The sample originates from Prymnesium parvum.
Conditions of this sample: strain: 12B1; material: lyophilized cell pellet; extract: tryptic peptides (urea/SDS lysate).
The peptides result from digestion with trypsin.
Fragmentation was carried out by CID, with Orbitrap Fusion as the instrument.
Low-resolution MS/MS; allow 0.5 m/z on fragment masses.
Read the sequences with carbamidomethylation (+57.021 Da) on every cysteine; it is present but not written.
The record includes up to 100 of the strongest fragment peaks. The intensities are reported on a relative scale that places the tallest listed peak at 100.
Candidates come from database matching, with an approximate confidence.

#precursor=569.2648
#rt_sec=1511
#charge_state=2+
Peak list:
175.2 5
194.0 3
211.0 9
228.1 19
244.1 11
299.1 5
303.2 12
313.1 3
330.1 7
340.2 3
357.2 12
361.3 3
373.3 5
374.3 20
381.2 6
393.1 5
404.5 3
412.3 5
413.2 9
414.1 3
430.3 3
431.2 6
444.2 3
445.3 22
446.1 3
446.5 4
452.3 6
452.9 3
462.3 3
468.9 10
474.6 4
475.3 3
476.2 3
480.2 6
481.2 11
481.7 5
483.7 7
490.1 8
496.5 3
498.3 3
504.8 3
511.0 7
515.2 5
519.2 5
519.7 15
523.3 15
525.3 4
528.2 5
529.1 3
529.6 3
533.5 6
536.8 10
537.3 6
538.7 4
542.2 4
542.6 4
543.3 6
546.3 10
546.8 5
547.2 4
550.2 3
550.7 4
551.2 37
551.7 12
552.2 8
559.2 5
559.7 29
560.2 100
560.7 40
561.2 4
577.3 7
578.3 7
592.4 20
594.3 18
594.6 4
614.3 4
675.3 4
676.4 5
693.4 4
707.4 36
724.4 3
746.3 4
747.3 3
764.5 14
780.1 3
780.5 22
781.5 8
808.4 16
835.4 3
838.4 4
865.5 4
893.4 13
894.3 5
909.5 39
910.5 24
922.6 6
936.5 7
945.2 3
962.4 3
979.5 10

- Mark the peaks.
  175.2: y1, 303.2: y2, 374.3: y3, 445.3: y4, 592.4: y5, 707.4: y6, 808.4: y7, 979.5: y9, 330.1: b4, 431.2: b5, 546.3: b6, 693.4: b7, 764.5: b8, 835.4: b9, 357.2: y3-NH3, 313.1: b4-NH3, 413.2: b5-H2O, 528.2: b6-H2O, 675.3: b7-H2O, 560.2: parent-H2O 2+, 446.1: y4 isotope

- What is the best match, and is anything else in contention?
  ASGNTDFAAQR
Probability correct: 99%

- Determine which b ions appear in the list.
  b4, b5, b6, b7, b8 and b9.

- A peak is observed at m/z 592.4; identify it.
  Identity of m/z 592.4: y5 - the last 5 residues (FAAQR), charge 1+.